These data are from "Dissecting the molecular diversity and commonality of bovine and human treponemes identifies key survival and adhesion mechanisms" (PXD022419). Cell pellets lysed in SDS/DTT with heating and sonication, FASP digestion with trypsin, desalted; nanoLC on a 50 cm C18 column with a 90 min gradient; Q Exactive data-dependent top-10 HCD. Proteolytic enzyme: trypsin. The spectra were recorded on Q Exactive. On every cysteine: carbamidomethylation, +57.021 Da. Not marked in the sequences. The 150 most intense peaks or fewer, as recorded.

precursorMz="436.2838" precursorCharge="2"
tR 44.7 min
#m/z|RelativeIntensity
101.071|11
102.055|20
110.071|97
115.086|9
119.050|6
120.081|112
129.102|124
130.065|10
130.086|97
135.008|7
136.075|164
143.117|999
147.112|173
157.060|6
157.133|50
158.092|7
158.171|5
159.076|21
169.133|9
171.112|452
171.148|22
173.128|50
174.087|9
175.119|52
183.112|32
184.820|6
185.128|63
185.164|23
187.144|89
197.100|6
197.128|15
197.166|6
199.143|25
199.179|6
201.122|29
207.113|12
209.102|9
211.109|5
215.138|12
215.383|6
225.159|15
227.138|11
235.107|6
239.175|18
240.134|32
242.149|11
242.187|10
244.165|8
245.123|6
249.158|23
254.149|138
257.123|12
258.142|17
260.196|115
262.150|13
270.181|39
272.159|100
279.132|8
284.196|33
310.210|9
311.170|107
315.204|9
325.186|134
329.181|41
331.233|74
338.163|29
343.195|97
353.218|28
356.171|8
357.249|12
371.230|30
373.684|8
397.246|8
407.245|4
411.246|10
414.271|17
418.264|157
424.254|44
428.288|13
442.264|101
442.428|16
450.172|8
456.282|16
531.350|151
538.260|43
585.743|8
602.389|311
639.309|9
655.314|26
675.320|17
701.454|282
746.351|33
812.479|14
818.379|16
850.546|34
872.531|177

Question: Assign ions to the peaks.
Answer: 129.102 y1-H2O | 130.086 y1-NH3 | 143.117 a2 | 147.112 y1 | 157.133 int(AL-CO) | 159.076 int(SA) | 171.112 b2 | 171.148 int(VV-CO) | 185.128 int(AL) | 199.143 int(VV) | 201.122 y4-NH3++ | 242.187 a3 | 254.149 int(ALS-H2O) | 260.196 y2 | 270.181 b3 | 272.159 int(ALS) | 284.196 int(VAL) | 331.233 y3 | 343.195 int(ALSA) | 371.230 int(VALS) | 418.264 y4 | 531.350 y5 | 602.389 y6 | 701.454 y7

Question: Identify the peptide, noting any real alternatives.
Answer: AVVALSAIK - confident, 99%

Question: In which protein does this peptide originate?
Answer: EF-hand domain-containing protein (HMPREF9195_01865, A0AA87NL08, Treponema medium), residues 220 to 228.